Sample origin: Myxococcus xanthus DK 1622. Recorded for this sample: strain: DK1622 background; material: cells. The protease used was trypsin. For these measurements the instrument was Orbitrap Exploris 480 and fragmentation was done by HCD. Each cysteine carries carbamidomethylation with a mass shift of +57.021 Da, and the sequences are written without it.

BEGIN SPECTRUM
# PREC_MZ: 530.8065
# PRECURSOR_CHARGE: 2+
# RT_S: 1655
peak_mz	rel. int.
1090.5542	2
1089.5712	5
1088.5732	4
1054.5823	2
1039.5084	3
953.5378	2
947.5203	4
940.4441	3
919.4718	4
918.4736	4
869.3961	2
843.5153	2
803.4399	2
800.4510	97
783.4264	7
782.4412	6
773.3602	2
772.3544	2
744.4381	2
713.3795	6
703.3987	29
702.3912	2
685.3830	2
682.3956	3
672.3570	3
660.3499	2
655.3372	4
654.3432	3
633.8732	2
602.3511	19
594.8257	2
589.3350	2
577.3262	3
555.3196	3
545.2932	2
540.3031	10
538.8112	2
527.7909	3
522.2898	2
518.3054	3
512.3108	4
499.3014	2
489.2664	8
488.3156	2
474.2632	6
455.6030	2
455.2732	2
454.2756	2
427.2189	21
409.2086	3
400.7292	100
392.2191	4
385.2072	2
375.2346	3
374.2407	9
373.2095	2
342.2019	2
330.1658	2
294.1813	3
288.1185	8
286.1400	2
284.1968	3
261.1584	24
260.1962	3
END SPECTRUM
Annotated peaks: 374.2407 (y3) | 489.2664 (y4) | 602.3511 (y5) | 703.3987 (y6) | 400.7292 (y7++) | 947.5203 (y8) | 474.2632 (y8++) | 261.1584 (b2) | 800.4510 (b7) | 685.3830 (y6-H2O) | 783.4264 (y7-NH3) | 392.2191 (y7-NH3++) | 782.4412 (b7-H2O) | 522.2898 (precursor-NH3++) | 330.1658 (int(TLD)) | 342.2019 (int(LDI)) | 427.2189 (int(PTLD)) | 540.3031 (int(PTLDI)) | 654.3432 (int(PTLDIN))
Candidate sequences: {"IFPTLDINK": "99%"}
Elemental formula: C50H81N11O14; Monoisotopic mass: 1059.5964 Da; Error: +1.9 ppm; Explained intensity: 75%; Bonds covered: 7 of 8; Species: Myxococcus xanthus; Measured neutral mass: 1059.598 Da; Order not fixed by the main ion series: N8-K9
Probable co-eluting peptide: TADIVGLDTFTHVAK [z=3] - 288.1185 (b3) | 454.2756 (y4) | 702.3912 (y6) | 803.4399 (y7) | 918.4736 (y8) | 1088.5732 (y10)